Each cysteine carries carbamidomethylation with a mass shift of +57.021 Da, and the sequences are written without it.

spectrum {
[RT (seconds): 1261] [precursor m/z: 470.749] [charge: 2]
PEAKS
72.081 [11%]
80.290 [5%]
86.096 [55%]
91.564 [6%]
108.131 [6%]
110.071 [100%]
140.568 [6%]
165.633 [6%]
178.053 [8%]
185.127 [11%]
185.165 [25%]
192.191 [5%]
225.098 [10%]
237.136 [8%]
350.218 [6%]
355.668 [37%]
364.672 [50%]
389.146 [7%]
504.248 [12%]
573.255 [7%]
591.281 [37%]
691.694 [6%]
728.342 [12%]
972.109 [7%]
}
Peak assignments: 185.127 is y1 +R[Label:13C(6)15N(4)], 504.248 is y4 +SMT, 591.281 is y5 +S, 728.342 is y6 +H, 364.672 is y6^2, 350.218 is b3 +IVH, 355.668 is y6-H2O^2, 185.165 is a2, 225.098 is int. HS, 237.136 is int. VH, 72.081 is imm. V, 86.096 is imm. L/I, 110.071 is imm. H
Sequences that fit:
  IVHSSMTR[Label:13C(6)15N(4)]	very high
Matched intensity: 85%
Bonds covered: 4 of 7
Protein match: Serine/threonine-protein phosphatase PGAM5, mitochondrial (PGAM5, Q96HS1)
Protein positions: 145-152
Order not shown by the fragments: I1-V2, S5-T7

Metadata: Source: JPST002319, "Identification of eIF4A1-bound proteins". Taxonomy: Homo sapiens. Experimental condition: strain: HEK293; material: cells; extract: streptavidin pulldown; silac mix: light naive cells vs heavy SBP-tagged eIF4A1-expressing cells. Enzyme: trypsin. Instrument: Q Exactive.